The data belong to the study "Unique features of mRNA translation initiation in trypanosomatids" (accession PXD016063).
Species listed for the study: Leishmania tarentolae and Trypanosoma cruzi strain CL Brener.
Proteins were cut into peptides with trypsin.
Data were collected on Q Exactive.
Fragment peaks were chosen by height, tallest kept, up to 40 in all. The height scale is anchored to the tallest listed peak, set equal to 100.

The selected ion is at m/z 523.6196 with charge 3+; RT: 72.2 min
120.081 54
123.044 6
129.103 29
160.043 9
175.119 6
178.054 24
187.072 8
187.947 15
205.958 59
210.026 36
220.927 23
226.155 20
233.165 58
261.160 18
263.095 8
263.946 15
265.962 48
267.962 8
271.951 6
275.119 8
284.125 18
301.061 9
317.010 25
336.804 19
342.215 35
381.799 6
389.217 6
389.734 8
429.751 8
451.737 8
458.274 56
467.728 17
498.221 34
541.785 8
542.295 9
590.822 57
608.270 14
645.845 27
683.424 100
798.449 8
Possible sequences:
#1 FLQPGEVDPKPVSR (confidence 0.99)
Modifications: none
Monoisotopic mass: 1567.8358 Da
Share of listed intensity explained: 55%
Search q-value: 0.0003
Species: Trypanosoma cruzi
Order not shown by the fragments: F1-L2, G5-V7, P9-K10, P11-S13
Annotated peaks:
- 683.424: y(6)
- 233.165: a(2)
- 590.822: y(11)++
- 458.274: y(4)
- 120.081: imm. F
- 342.215: y(6)++
- 498.221: PGEVD internal
- 645.845: b(12)-NH3++
- 226.155: PK internal
- 284.125: PGE internal
- 261.160: b(2)
- 542.295: y(10)++
- 798.449: y(7)
- 187.072: GE internal
- 389.217: b(3)
- 175.119: y(1)